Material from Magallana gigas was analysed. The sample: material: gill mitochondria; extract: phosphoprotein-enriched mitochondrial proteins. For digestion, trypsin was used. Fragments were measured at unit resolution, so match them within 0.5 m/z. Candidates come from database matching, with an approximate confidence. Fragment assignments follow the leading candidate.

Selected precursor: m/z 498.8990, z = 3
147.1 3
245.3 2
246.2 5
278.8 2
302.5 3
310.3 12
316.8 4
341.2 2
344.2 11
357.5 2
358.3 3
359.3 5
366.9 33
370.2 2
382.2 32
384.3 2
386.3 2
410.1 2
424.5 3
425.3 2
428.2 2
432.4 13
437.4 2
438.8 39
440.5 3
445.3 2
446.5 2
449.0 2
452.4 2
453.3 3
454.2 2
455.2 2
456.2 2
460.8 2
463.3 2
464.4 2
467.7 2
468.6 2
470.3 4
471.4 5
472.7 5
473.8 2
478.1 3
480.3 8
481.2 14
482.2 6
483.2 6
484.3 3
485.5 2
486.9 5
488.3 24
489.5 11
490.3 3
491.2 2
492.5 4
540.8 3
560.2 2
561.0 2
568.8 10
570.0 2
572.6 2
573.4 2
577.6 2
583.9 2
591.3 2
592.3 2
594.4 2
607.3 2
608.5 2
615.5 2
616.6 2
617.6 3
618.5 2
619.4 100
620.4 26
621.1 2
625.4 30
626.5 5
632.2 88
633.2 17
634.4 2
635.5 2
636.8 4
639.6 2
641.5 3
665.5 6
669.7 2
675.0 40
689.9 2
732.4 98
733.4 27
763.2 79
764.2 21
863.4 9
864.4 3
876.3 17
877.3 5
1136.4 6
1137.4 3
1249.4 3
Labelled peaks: 147.1 = y1, 246.2 = y2, 310.3 = y5++, 316.8 = b6++, 359.3 = y3, 366.9 = y6++, 382.2 = b7++, 432.4 = y7++, 438.8 = b8++, 470.3 = y4-H2O, 488.3 = y4, 568.8 = b10++ or y9-H2O++, 619.4 = y5, 620.4 = y5 isotope, 625.4 = b11++, 632.2 = b6, 633.2 = b6 isotope, 675.0 = b12++, 732.4 = y6, 733.4 = y6 isotope, 763.2 = b7, 764.2 = b7 isotope, 863.4 = y7, 864.4 = y7 isotope, 876.3 = b8, 877.3 = b8 isotope, 1136.4 = b10, 1137.4 = b10 isotope, 1249.4 = b11
Matches: {"DPGAC[+57.0215]MMLMELVK": 0.99}
Explained intensity: 78%; Bond coverage: 7 of 12; Measured neutral mass: 1493.675 Da